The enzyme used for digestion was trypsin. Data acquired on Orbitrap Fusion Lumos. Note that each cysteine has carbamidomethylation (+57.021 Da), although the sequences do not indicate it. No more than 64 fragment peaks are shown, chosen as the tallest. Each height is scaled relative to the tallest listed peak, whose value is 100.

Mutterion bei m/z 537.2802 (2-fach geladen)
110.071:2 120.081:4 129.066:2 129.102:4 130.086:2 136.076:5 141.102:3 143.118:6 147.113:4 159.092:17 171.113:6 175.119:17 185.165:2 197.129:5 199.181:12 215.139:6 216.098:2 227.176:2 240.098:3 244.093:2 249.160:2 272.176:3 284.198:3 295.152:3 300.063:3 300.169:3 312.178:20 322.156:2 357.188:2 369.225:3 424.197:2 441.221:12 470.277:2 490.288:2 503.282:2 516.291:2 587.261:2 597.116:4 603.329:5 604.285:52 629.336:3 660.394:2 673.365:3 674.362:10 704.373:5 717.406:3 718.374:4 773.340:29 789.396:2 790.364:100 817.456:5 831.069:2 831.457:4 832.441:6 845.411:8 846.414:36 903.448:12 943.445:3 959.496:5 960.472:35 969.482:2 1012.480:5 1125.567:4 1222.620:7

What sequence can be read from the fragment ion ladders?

The precursor's neutral mass is 1072.546 Da, given m/z 537.2802 and charge 2+.

y-ion series, C-terminus onward, starting at 19.018 (water plus a proton):
y1 175.119: +156.101 = R
y2 312.178: +137.059 = H
y3 441.221: +129.043 = E
y4 604.285: +163.064 = Y
y5 790.364: +186.079 = W
y6 903.448: +113.084 = L/I
y7 960.472: +57.024 = G
Gap between the last y ion and the whole peptide (MH+): 113.08 = L/I

b series, read from the N-terminus, beginning at a proton (1.007):
b2 171.113: +170.106 = a gap that fits A + V, or G + L/I (order open)
b3 284.198: +113.085 = L/I
b4 470.277: +186.079 = W

Record: peptide LGIWYEHR, matched; mass 1072.545 Da, calculated. These steps cannot tell L from I.

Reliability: confident
Peak identities: 110.071 -> imm. H; 136.076 -> imm. Y; 143.118 -> a2; 159.092 -> imm. W; 171.113 -> b2; 175.119 -> y1; 272.176 -> internal IW-CO; 284.198 -> b3; 295.152 -> y2-NH3; 300.169 -> internal IW; 312.178 -> y2; 424.197 -> y3-NH3; 441.221 -> y3; 470.277 -> b4; 587.261 -> y4-NH3; 604.285 -> y4; 773.340 -> y5-NH3; 790.364 -> y5; 903.448 -> y6; 943.445 -> y7-NH3; 960.472 -> y7